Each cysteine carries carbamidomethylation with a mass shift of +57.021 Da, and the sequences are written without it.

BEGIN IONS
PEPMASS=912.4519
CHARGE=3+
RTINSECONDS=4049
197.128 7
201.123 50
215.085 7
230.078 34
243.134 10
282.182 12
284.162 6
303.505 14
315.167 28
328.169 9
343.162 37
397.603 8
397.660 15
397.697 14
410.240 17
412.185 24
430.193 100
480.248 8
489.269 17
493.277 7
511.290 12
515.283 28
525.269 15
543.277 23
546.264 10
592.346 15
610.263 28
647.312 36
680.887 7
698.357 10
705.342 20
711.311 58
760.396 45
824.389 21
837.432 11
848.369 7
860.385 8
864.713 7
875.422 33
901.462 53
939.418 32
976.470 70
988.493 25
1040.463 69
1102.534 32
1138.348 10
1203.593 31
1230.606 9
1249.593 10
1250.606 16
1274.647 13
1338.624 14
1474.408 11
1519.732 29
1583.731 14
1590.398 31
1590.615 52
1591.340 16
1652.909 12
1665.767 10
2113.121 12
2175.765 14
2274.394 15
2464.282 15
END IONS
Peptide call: SINDIPAIQTVSSAANLTDITSSNM[+15.9949]R [90%]
Chemical formula: C112H191N33O44S; Calculated monoisotopic mass: 2734.3443 Da; Error: -3.8 ppm; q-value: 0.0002; Precursor neutral mass: 2734.334 Da; Residues whose order the peaks leave open: S1-I2, P6-V11, A15-L17, S22-R26
Marked peaks: y5 = 610.263; y6 = 711.311; y7 = 824.389; y8 = 939.418; y9 = 1040.463; y12 = 1338.624; y13 2+ = 705.342; y15 = 1583.731; b2 = 201.123; b3 = 315.167; b4 = 430.193; b5 = 543.277; y5-CH4SO = 546.264; y6-CH4SO = 647.312; y7-CH4SO = 760.396; y8-CH4SO = 875.422; y9-CH4SO = 976.470; y11-CH4SO = 1203.593; y11-H2O = 1249.593; y15-CH4SO = 1519.732; y16-NH3 = 1665.767; b4-H2O = 412.185; b5-H2O = 525.269; a5 = 515.283; IPA internal = 282.182; IND internal = 343.162; PAIQ internal = 410.240; PAIQT internal = 511.290; y11-H2O iso1 = 1250.606

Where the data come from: The origin of the sample is Schistosoma mansoni. Experimental condition: material: esophageal fragment; time: adult, 45 days after mouse infection. The peptides result from digestion with trypsin.